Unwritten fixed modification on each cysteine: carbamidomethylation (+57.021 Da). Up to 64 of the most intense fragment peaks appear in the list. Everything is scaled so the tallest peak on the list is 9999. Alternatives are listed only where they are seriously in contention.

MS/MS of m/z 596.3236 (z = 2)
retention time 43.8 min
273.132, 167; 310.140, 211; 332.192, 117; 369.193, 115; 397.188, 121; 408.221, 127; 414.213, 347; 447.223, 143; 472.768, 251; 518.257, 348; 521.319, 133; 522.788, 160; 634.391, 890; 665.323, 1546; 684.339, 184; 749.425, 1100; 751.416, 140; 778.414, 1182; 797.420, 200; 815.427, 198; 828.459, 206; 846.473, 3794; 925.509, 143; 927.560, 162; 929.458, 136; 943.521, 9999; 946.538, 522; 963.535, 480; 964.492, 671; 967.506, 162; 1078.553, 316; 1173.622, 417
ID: FTPPN(deam)GIFGLK
Posterior probability: 0.99
Could also be: none close
Modifications: deamidation on N5
Theoretical neutral mass: 1190.6336 Da
Mass error: -0.8 ppm
Bonds covered: 5 of 10
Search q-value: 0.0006
Precursor neutral mass: 1190.633 Da
What each peak is: 310.140 internal-PPN(deam); 522.788 y10^2; 634.391 y6; 749.425 y7; 846.473 y8; 943.521 y9

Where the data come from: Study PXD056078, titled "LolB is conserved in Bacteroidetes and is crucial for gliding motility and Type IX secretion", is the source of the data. In terms of species, the sample is from Flavobacterium johnsoniae. Protease: trypsin. Instrument for these spectra: timsTOF Pro.